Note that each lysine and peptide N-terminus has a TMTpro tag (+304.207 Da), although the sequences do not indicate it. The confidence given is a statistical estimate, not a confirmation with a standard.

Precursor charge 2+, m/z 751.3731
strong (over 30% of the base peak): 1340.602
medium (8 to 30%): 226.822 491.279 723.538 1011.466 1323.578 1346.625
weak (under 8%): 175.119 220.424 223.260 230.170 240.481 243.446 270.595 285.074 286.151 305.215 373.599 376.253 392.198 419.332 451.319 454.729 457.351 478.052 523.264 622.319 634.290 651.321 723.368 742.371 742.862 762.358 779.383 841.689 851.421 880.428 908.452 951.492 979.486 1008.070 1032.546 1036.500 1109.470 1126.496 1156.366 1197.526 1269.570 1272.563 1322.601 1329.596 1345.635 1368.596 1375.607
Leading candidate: ADMTQGAGYQR
ID confidence: almost certain, 99%
Modifications: only the fixed ones
Molecular formula: C56[13C]7H101N17[15N]2O21S
Intensity explained: 29%
Bonds covered: 9 of 10
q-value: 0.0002
Protein: Uncharacterized protein (Bd2369, Q6MKL9)
Species: Bdellovibrio bacteriovorus
Observed mass: 1500.732 Da
Matched peaks:
175.119  y1
286.151  y2-NH3
305.215  cleaved tag
376.253  b1
491.279  b2
523.264  y4
622.319  b3
634.290  y6-NH3
651.321  y6
723.368  b4
742.371  precursor-H2O++
742.862  precursor-NH3++
762.358  y7-NH3
779.383  y7
851.421  b5
880.428  y8
908.452  b6
951.492  a7
979.486  b7
1011.466  y9
1036.500  b8
1109.470  y10-NH3
1126.496  y10

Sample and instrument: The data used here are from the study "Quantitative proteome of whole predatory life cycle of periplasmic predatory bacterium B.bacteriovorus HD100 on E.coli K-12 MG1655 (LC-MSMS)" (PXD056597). The sample material stems from Bdellovibrio bacteriovorus HD100. Sample conditions: strain: HD100 and K-12 MG1655; material: cell pellet; genotype: wild type; medium: Ca/HEPES buffer. Digestion of the proteins employed trypsin. These spectra were measured on Orbitrap Fusion Lumos.